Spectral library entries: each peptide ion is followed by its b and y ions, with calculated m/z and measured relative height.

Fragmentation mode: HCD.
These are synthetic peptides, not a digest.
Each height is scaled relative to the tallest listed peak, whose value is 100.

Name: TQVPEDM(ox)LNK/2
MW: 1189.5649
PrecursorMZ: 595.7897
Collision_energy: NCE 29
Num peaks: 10
147.113 6 y1
230.114 100 b2
329.182 23 b3
431.702 7 y7^2
481.237 5 y8^2
521.275 2 y4
555.277 2 b5
636.302 4 y5
862.398 81 y7
961.466 22 y8

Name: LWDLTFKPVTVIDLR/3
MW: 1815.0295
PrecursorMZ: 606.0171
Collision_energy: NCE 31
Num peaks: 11
175.119 35 y1
288.203 57 y2
300.171 12 b2
415.198 22 b3
516.314 10 y4
520.827 8 y9^2
701.427 10 y12^2
716.430 23 y6
758.940 21 y13^2
851.980 15 y14^2
912.551 100 y8

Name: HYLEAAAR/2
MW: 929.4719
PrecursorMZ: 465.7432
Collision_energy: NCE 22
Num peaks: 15
175.119 5 y1
246.156 1 y2
301.130 73 b2
317.193 2 y3
343.169 1 b6^2
388.230 11 y4
397.214 3 y7^2
414.214 7 b3
517.273 21 y5
543.256 5 b4
614.293 2 b5
630.357 100 y6
685.330 2 b6
756.367 3 b7
793.420 58 y7

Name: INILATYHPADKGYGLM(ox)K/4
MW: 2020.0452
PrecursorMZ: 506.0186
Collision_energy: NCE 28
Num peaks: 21
147.113 15 y1
228.134 84 b2
294.148 3 y2
341.218 20 b3
365.855 6 y10^3
411.541 3 y11^3
464.254 5 y4
465.896 6 y12^3
523.257 66 y14^3
548.279 27 y10^2
560.952 34 y15^3
598.647 11 y16^3
616.808 20 y11^2
625.654 6 b17^3
636.661 10 y17^3
684.339 12 y6
698.340 13 y12^2
748.864 44 y13^2
784.382 100 y14^2
840.924 68 y15^2
1095.550 10 y10

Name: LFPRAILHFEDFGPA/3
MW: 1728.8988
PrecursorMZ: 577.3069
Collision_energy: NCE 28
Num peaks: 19
187.108 51 y2
244.129 7 y3
261.160 3 b2
391.198 1 y4
406.263 1 b7^2
474.793 11 b8^2
514.314 1 b4
548.327 7 b9^2
585.351 1 b5
612.848 9 b10^2
670.362 35 b11^2
698.435 3 b6
735.380 2 y13^2
743.896 12 b12^2
772.406 100 b13^2
811.519 6 b7
820.933 1 b14^2
948.578 5 b8
1095.646 1 b9

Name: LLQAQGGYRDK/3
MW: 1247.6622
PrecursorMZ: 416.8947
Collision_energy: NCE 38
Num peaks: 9
147.113 16 y1
227.175 12 b2
262.140 7 y2
418.241 7 y3
581.304 6 y4
638.326 21 y5
695.347 100 y6
823.406 41 y7
894.443 38 y8

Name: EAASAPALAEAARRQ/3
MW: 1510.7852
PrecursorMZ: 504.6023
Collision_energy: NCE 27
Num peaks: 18
147.076 1 y1
201.087 4 b2
272.124 1 b3
301.180 1 y5^2
303.178 1 y2
359.156 1 b4
365.701 1 y6^2
401.220 1 y7^2
430.193 1 b5
457.762 2 y8^2
493.281 3 y9^2
541.807 100 y10^2
577.325 25 y11^2
601.353 1 y5
620.841 34 y12^2
656.360 28 y13^2
683.365 1 b14^2
691.879 3 y14^2

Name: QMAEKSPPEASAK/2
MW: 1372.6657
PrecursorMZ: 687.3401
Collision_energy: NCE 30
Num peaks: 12
147.113 17 y1
218.150 12 y2
260.106 12 b2
331.143 22 b3
376.219 19 y4
557.791 24 y11^2
623.311 15 y12^2
699.367 100 y7
786.399 82 y8
914.494 39 y9
1043.537 22 y10
1114.574 26 y11

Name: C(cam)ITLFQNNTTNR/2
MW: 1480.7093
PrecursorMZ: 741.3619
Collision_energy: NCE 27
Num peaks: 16
175.119 15 y1
274.122 43 b2
289.162 7 y2
375.170 54 b3
390.210 8 y3
424.204 3 y7^2
488.254 15 b4
491.257 8 y4
497.739 5 y8^2
554.281 2 y9^2
604.805 6 y10^2
605.300 12 y5
719.343 38 y6
994.470 100 y8
1107.554 39 y9
1208.602 93 y10

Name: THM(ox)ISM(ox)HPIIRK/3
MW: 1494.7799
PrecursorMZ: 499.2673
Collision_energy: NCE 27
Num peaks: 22
147.113 4 y1
239.114 86 b2
293.636 1 b5^2
303.214 3 y2
313.721 73 y5^2
382.250 9 y6^2
386.149 12 b3
416.298 10 y3
435.683 29 b7^2
455.768 2 y7^2
529.382 10 y4
540.752 2 b9^2
555.826 29 y9^2
586.265 3 b5
626.435 93 y5
629.344 100 y10^2
675.344 3 b11^2
697.873 3 y11^2
733.301 10 b6
763.494 5 y6
870.360 10 b7
997.561 2 y8

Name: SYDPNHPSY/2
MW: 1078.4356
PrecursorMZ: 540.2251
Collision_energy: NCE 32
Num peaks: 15
182.081 9 y1
251.103 55 b2
269.113 8 y2
357.664 13 y6^2
366.130 17 b3
366.166 34 y3
406.172 2 b7^2
415.177 3 y7^2
503.225 22 y4
617.268 11 y5
714.321 100 y6
811.337 4 b7
829.348 48 y7
898.369 1 b8
992.411 1 y8

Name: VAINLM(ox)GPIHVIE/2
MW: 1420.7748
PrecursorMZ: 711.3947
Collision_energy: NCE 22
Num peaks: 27
148.060 14 y1
171.113 19 b2
261.145 22 y2
284.197 21 b3
360.213 4 y3
398.240 24 b4
497.272 18 y4
511.324 21 b5
512.778 3 y9^2
531.792 12 b10^2
569.800 24 y10^2
581.326 86 b11^2
626.342 74 y11^2
637.868 100 b12^2
658.359 28 b6
661.860 12 y12^2
707.409 18 y6
715.381 10 b7
764.430 59 y7
911.466 47 y8
925.518 8 b9
1024.550 29 y9
1062.576 9 b10
1138.593 49 y10
1161.645 16 b11
1251.677 10 y11
1274.729 3 b12

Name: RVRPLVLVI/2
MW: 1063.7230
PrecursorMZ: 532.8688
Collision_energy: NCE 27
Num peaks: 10
132.102 11 y1
231.170 15 y2
311.711 4 b5^2
361.245 15 b6^2
412.278 13 b3
417.787 45 b7^2
467.321 100 b8^2
653.460 7 y6
834.567 9 b7
908.629 9 y8

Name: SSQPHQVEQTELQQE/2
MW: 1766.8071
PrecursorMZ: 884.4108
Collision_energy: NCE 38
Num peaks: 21
148.060 49 y1
175.071 10 b2
276.119 57 y2
303.130 13 b3
400.183 11 b4
404.178 9 y3
447.209 5 b8^2
511.239 10 b9^2
537.242 46 b5
561.762 10 b10^2
626.284 4 b11^2
665.300 100 b6
747.352 10 y6
764.369 81 b7
875.411 8 y7
893.411 68 b8
1004.453 10 y8
1021.470 37 b9
1122.517 11 b10
1251.560 39 b11
1364.644 14 b12